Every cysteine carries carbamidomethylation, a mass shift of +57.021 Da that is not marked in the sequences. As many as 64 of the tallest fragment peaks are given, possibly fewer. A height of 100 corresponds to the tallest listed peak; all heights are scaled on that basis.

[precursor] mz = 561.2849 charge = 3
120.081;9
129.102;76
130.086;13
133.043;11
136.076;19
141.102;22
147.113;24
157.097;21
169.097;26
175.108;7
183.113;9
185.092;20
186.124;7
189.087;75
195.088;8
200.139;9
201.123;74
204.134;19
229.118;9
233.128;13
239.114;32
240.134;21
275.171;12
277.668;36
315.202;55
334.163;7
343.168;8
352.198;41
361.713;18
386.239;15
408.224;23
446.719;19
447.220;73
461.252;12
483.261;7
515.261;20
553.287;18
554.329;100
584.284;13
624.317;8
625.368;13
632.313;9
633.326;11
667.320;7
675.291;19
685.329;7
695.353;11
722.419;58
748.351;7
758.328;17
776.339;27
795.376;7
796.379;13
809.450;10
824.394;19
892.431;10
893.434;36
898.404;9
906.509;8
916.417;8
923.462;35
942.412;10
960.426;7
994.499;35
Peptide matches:
  THLYCTPSPAPAAPAK [0.99]
Modifications: only the fixed ones
Explained intensity: 60%
Cleavages seen: 12 of 15
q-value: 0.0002
Fragment ions: 129.10 [y1-H2O], 130.09 [y1-NH3], 133.04 [imm C(cam)], 136.08 [imm Y], 141.10 [PA-CO internal], 147.11 [y1], 157.10 [PS-CO internal], 169.10 [PA internal], 185.09 [PS internal], 201.12 [y2-NH3], 239.11 [b2], 240.13 [APA internal], 277.67 [y6²⁺], 315.20 [y3], 352.20 [b3], 361.71 [y8²⁺], 386.24 [y4], 408.22 [PAPAA internal], 515.26 [b4], 554.33 [y6], 625.37 [y7], 675.29 [b5], 722.42 [y8], 758.33 [b6-H2O], 776.34 [b6], 809.45 [y9], 906.51 [y10], 942.41 [b8-H2O], 960.43 [b8]
Likely interfering peptide: KAVEAYWAGK [z=2] - 200.14 [b2], 204.13 [y2], 275.17 [y3], 461.25 [y4], 624.32 [y5], 695.35 [y6], 824.39 [y7], 923.46 [y8], 994.50 [y9]

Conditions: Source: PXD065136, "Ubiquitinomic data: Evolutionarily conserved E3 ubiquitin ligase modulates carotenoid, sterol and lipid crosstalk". The sample material stems from Phaffia rhodozyma. Conditions of this sample: strain: CBS 6938; genotype: wild type; material: cells; time: 12 h culture; extract: K-ε-GG ubiquitin remnant peptide enrichment. The proteins were cleaved with trypsin. For these measurements the instrument was Q Exactive HF-X and fragmentation was done by HCD.